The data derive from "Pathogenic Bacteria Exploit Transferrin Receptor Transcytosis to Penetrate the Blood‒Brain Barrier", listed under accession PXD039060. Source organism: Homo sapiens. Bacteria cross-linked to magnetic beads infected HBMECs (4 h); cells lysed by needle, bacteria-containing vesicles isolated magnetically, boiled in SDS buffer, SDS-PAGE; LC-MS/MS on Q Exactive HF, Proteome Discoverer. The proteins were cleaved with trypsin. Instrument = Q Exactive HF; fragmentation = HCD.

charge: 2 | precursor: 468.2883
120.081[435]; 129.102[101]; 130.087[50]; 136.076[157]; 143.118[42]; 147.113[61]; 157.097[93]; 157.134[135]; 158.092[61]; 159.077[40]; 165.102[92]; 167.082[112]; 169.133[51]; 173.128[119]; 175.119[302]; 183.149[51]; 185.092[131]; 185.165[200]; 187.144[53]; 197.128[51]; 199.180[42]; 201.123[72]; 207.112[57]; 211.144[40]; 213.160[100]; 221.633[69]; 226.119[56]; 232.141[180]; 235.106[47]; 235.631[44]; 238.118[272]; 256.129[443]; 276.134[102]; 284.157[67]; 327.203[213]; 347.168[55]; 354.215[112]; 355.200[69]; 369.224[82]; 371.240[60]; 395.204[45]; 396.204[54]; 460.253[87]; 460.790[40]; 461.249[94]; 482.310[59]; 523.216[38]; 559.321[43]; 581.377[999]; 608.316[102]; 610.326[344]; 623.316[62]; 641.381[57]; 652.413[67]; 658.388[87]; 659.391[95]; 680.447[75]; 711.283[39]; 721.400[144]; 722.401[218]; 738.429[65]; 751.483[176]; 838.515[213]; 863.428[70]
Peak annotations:
175.119	y1 +R
371.240	y3 +PV
581.377	y5 +PL
680.447	y6 +V
751.483	y7 +A
838.515	y8 +S
185.092	b2 +PS
256.129	b3 +A
355.200	b4 +V
158.092	y1-NH3
354.215	y3-NH3
167.082	b2-H2O
238.118	b3-H2O
157.097	a2
327.203	a4
159.077	internal SA
169.133	internal VP-CO
183.149	internal PL-CO
197.128	internal VP
211.144	internal PL
Top hit: PSAVPLPVR [firm]
Chemical formula: C43H74N12O11; Theoretical neutral mass: 934.5600 Da; Intensity explained: 46%; Cleavages seen: 6 of 8; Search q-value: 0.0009; Protein: Small ribosomal subunit protein mS35 (MRPS35, P82673); Residues: 78-86; Species: Homo sapiens